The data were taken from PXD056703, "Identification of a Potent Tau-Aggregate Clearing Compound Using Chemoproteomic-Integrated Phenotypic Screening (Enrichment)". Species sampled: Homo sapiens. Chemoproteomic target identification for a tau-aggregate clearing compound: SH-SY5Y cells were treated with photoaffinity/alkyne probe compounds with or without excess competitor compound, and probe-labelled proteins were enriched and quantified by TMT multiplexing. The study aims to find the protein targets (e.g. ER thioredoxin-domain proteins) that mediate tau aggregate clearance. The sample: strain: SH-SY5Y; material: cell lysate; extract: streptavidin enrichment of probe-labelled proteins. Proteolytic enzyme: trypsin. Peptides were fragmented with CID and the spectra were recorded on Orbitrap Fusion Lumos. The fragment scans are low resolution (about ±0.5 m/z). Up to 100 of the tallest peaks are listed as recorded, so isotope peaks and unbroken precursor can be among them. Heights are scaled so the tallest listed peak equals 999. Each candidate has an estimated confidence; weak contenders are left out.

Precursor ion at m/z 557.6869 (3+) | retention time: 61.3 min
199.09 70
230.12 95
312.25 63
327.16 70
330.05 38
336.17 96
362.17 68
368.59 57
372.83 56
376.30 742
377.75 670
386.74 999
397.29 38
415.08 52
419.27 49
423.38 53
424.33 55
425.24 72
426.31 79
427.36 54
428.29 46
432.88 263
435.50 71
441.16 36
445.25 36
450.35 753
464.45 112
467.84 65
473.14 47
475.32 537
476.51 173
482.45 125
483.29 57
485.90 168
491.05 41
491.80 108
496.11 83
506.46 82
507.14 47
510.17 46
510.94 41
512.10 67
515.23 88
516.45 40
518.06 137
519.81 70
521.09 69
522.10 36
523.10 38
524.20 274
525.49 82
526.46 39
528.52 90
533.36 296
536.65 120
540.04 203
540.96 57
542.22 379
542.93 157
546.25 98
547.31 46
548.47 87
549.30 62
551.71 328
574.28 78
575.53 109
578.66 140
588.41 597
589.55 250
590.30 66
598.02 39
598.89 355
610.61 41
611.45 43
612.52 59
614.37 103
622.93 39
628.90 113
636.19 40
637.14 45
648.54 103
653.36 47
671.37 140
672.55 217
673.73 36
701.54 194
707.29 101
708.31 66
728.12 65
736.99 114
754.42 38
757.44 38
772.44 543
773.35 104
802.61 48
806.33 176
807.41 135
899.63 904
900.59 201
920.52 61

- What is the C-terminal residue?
  Lysine, written K.

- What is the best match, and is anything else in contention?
  TPESK[+229.1629]PTILVK[+229.1629] [0.99]

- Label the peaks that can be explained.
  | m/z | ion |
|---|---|
| 376.30 | y1 |
| 475.32 | y2 |
| 588.41 | y3 |
| 701.54 | y4 |
| 802.61 | y5 |
| 899.63 | y6 |
| 450.35 | y6++ |
| 628.90 | y7++ |
| 672.55 | y8++ |
| 736.99 | y9++ |
| 199.09 | b2 |
| 772.44 | b5 |
| 386.74 | b5++ |
| 485.90 | b7++ |
| 542.22 | b8++ |
| 598.89 | b9++ |
| 648.54 | b10++ |
| 377.75 | b5-H2O++ |
| 533.36 | b8-H2O++ |
| 551.71 | p-H2O+++ |
| 476.51 | y2 iso1 |
| 589.55 | y3 iso1 |
| 773.35 | b5 iso1 |
| 900.59 | y6 iso1 |

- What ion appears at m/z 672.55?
  m/z 672.55 is due to y8++, that is, the last 8 residues (SKPTILVK), charge 2+.